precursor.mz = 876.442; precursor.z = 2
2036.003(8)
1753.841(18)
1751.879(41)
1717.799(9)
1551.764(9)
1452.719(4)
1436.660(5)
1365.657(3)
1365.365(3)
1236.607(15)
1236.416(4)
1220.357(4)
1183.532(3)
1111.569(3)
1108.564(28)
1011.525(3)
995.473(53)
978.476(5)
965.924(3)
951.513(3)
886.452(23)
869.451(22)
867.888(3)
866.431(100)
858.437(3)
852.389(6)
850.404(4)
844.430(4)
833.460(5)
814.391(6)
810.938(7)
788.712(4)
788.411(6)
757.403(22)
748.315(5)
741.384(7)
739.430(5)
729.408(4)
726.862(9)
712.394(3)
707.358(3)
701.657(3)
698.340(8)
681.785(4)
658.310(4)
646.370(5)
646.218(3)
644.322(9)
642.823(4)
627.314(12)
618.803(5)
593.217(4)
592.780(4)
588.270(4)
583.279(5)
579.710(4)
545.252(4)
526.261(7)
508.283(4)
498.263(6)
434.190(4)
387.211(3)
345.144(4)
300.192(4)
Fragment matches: 526.26: y4, 627.31: y5 +T, 698.34: y6 +A, 866.43: y8 +PA, 995.47: y9 +E, 1108.56: y10 +L, 1236.61: y11 +Q, 618.80: y11^2+, 1365.66: y12 +E, 1452.72: y13 +S, 726.86: y13^2+, 1551.76: y14 +V, 300.19: b3 +SLV, 644.32: b6 +SEQ, 757.40: b7 +L, 886.45: b8 +E, 498.26: b5-H2O, 729.41: a7, 1751.88: prec
Ranking:
1) SLVSEQLEPAATSTYR, probability 0.99
Modified residues: none; Molecular formula: C75H122N20O28; Explained intensity: 62%; From protein: Plakophilin-3 (PKP3, Q9Y446); Species: Homo sapiens; Observed mass: 1750.869 Da; Peptide ends: one end was not made by the enzyme; Residues the ladder does not order: S1-L2, P9-A10, S13-R16

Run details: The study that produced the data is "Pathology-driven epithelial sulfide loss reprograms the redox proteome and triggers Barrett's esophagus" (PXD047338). Sample from Homo sapiens. Conditions of this sample: material: esophageal biopsy. Digested with trypsin. Data acquired on timsTOF Pro 2.